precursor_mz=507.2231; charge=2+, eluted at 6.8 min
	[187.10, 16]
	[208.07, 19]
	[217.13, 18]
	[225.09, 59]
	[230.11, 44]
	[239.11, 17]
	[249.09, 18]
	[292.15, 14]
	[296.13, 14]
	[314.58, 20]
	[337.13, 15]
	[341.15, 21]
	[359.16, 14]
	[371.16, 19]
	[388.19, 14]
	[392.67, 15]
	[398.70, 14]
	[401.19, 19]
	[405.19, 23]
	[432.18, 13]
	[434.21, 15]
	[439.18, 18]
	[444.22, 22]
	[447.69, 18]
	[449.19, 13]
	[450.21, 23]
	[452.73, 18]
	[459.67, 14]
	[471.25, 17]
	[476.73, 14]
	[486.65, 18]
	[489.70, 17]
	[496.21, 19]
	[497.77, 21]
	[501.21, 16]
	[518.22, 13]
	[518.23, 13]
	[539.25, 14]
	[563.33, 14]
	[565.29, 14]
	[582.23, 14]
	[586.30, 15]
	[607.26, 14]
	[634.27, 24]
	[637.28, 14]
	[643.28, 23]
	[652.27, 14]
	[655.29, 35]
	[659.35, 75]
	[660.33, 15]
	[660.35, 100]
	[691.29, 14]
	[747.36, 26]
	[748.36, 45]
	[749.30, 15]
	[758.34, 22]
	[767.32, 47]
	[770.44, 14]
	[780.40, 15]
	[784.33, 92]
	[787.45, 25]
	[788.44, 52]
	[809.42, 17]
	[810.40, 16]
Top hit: TQEHFTHN
Confidence: fairly high, 85%
Mods: none | Chemical formula: C43H60N14O15 | Monoisotopic mass: 1012.4363 Da | Mass error: -4.5 ppm | Matched intensity: 27% | Protein match: Protein phosphatase 3 catalytic subunit alpha (PPP3CA, Q08209) | Location: 244-251
Peak identities: 230.11 is b2; 341.15 is b3-H2O; 359.16 is b3; 371.16 is y3; 392.67 is y6^2; 432.18 is b7-H2O^2; 447.69 is y7-H2O^2; 496.21 is b4; 501.21 is y4-NH3; 518.23 is y4; 637.28 is y5-H2O; 643.28 is b5; 655.29 is y5; 767.32 is y6-NH3; 784.33 is y6

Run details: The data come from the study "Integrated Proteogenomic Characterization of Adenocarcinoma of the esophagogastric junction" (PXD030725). The sample was obtained from Homo sapiens. Experimental condition: material: esophagogastric junction tissue. Protein cleavage by trypsin. Measured on autoflex.